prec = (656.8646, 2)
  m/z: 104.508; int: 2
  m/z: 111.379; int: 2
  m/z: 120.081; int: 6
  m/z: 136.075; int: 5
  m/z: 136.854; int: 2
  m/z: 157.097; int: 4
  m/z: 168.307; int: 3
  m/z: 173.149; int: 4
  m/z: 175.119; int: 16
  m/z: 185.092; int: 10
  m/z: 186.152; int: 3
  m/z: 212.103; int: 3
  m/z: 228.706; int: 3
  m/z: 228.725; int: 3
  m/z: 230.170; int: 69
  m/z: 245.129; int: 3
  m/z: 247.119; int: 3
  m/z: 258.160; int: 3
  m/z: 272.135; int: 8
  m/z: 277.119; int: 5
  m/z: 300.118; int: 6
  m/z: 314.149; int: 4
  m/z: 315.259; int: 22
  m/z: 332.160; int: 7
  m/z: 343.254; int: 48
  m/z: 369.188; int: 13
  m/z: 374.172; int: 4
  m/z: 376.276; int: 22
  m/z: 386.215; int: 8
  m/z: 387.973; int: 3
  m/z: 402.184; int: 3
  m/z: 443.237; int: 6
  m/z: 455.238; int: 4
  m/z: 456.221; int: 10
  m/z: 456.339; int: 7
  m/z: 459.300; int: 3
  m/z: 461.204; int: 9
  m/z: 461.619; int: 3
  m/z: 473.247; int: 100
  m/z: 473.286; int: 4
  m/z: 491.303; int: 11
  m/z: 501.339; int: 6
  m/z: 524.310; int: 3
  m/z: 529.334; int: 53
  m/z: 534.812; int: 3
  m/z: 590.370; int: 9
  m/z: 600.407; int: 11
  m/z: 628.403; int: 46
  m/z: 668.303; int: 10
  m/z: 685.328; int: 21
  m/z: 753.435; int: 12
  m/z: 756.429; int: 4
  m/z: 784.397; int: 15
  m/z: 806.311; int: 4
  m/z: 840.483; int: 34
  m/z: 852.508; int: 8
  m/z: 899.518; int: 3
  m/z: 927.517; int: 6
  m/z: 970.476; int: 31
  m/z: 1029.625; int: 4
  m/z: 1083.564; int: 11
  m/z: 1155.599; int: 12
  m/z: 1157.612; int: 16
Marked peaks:
- 157.097: internal SP-CO
- 175.119: y1
- 185.092: internal SP
- 212.103: internal PN
- 230.170: whole tag
- 272.135: y2-NH3
- 300.118: internal PDS
- 315.259: a1
- 343.254: b1
- 369.188: y3-NH3
- 386.215: y3
- 455.238: y4-H2O
- 456.221: y4-NH3
- 473.247: y4
- 501.339: a2
- 529.334: b2
- 600.407: a3
- 628.403: b3
- 668.303: y6-NH3
- 685.328: y6
- 784.397: y7
- 840.483: b5
- 899.518: a6
- 927.517: b6
- 970.476: y8
Best candidate: [+229.1629]-LWVPDSPNR
How sure: firm
Mods: a TMT 6/10/11-plex tag on the N-terminus
Theoretical neutral mass: 1311.7138 Da
Error: +0.6 ppm
Share of listed intensity explained: 72%
Backbone bonds with an ion: 6 of 8
Species: Canis lupus
Measured neutral mass: 1311.715 Da
Order not shown by the fragments: P4-D5, P7-N8

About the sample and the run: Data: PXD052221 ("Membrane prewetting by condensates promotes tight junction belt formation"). Taxon: Canis lupus familiaris. Experimental condition: strain: MDCK-II. The protein sample was treated with trypsin for digestion. Run on Orbitrap Fusion Lumos.